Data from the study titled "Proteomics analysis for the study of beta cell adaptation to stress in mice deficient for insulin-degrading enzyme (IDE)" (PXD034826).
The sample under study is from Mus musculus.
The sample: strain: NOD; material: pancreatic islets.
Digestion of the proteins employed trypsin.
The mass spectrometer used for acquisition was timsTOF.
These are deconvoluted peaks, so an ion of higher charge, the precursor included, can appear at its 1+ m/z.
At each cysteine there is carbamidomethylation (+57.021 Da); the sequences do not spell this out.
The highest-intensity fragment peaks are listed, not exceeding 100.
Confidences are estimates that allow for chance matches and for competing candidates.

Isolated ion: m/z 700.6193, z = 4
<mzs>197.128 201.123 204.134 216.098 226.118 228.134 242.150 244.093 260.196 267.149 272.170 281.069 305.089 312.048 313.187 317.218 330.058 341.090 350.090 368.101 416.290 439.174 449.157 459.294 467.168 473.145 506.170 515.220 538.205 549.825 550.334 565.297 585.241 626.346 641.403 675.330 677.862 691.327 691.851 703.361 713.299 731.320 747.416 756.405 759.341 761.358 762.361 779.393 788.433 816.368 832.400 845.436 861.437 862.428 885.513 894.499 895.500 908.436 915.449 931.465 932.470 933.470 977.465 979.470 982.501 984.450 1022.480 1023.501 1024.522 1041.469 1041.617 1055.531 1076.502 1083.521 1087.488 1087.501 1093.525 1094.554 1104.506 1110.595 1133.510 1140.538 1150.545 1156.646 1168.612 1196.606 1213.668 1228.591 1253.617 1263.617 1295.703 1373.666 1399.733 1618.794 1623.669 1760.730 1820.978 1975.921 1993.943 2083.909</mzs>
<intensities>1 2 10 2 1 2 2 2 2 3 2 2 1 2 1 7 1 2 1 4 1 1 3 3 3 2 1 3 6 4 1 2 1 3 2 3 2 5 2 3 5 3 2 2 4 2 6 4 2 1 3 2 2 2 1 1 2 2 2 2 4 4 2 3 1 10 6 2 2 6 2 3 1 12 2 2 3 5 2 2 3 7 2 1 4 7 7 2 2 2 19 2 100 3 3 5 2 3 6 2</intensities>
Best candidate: VTRPNTSPEKPVSVTINFEDEPSKK
Estimated probability: 0.90
Formula: C122H199N33O42; Error: +1.1 ppm; Intensity explained: 7%; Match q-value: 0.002; Protein match: Sodium bicarbonate cotransporter 3 (Slc4a7, Q8BTY2); Protein positions: 1002-1026; Residues whose order the peaks leave open: V1-T2, R3-S7, P8-E9, P11-I16, D20-E21, P22-K25
Labelled peaks: 201.123 -> b2+, 459.294 -> y4+, 703.361 -> y6+, 756.405 -> b7+, 788.433 -> b15-H2O++, 832.400 -> y7+, 845.436 -> y15++, 979.470 -> y8+, 982.501 -> b9+, 1076.502 -> y9-NH3+, 1093.525 -> y9+, 1110.595 -> b10+, 1820.978 -> b17+